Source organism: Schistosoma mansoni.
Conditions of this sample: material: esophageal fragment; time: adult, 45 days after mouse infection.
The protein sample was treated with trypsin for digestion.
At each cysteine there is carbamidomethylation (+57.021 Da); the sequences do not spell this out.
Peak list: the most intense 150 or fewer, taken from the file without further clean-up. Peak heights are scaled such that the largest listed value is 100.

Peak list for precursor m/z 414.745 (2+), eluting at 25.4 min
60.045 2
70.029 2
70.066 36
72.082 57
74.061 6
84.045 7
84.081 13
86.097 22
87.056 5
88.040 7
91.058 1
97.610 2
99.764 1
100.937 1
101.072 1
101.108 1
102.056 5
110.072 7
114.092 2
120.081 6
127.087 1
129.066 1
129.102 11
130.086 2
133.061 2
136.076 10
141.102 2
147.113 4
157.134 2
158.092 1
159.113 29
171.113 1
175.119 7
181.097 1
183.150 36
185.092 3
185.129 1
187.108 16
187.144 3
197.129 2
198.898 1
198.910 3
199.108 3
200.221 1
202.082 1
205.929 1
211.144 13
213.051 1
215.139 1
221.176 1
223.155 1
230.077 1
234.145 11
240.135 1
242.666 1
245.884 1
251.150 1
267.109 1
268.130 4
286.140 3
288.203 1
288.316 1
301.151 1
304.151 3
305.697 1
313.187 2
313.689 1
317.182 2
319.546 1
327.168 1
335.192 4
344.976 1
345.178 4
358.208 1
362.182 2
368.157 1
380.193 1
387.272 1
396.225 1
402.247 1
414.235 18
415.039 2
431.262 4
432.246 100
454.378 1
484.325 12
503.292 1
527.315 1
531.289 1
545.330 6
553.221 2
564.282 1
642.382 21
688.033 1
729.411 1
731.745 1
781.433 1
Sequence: VSPIPTSK (prob. 99%)
Modified residues: none | Formula: C37H65N9O12 | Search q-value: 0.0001 | Taxon: Schistosoma mansoni | Neutral mass: 827.475 Da | Stretches of unproven order: none
Peaks accounted for: 432.246 (y4), 72.082 (imm. V), 70.066 (imm. P), 183.150 (internal PI-CO), 159.113 (a2), 86.097 (imm. L/I), 642.382 (y6), 414.235 (y4-H2O), 187.108 (b2), 211.144 (internal PI), 84.081 (imm. K-NH3), 129.102 (y1-H2O), 234.145 (y2), 545.330 (y5), 74.061 (imm. T), 335.192 (y3), 147.113 (y1), 268.130 (internal PTS-H2O), 199.108 (internal PT), 185.092 (internal SP), 286.140 (internal PTS), 130.086 (y1-NH3), 60.045 (imm. S), 317.182 (y3-H2O), 729.411 (y7), 171.113 (internal PT-CO), 527.315 (y5-H2O), 101.108 (imm. K), 181.097 (internal PT-H2O)